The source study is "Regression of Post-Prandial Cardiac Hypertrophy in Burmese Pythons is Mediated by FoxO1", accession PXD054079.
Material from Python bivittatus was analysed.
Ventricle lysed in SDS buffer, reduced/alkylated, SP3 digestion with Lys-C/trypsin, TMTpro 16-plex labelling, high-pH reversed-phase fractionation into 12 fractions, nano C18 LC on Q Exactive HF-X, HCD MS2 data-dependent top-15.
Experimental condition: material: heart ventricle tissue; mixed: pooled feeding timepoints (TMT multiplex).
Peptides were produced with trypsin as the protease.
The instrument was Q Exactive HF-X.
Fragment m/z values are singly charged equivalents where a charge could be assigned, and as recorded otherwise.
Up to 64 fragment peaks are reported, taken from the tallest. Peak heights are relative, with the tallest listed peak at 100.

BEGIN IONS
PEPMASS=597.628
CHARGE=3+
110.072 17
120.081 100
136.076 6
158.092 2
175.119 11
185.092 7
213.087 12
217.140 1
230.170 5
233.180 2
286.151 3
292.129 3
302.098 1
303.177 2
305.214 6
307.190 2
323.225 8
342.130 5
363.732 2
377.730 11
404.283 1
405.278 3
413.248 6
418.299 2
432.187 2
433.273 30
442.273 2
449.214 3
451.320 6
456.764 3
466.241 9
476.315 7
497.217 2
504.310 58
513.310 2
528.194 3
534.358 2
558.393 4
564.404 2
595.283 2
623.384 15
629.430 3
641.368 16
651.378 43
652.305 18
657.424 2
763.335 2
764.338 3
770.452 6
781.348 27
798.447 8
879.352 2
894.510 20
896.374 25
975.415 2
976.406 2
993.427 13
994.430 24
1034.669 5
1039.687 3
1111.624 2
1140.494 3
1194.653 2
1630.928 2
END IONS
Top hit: (tmtpro)-QAFFPDEGEYQR
Posterior probability: 0.99
Alternatives: none
PTMs: a TMTpro tag on the N-terminus; Chemical formula: C75[13C]7H116N18[15N]2O25; Calculated mass: 1789.8596 Da; Explained intensity: 73%; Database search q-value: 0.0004; From protein: Myotilin isoform X1 (MYOT, A0A9F2NW81); Protein positions: 494-505; Taxon: Python bivittatus; Residues the ladder does not order: none
Peak annotations: imm. F at 120.08, imm. Y at 136.08, y1-17 at 158.09, y1 at 175.12, int. PD-28 at 185.09, int. PD at 213.09, y2-17 at 286.15, int. YQ at 292.13, int. DEG at 302.10, y2 at 303.18, whole tag at 305.21, int. PDE at 342.13, a1 at 405.28, b1 at 433.27, y3-17 at 449.21, y3 at 466.24, a2 at 476.32, y8^2 at 497.22, b2 at 504.31, int. PDEGE at 528.19, y4 at 595.28, a3 at 623.38, b3 at 651.38, y5 at 652.31, y6-18 at 763.34, a4 at 770.45, y6 at 781.35, b4 at 798.45, y7-17 at 879.35, y7 at 896.37, y8-18 at 975.42, y8-17 at 976.41, y8 at 993.43, y9 at 1140.49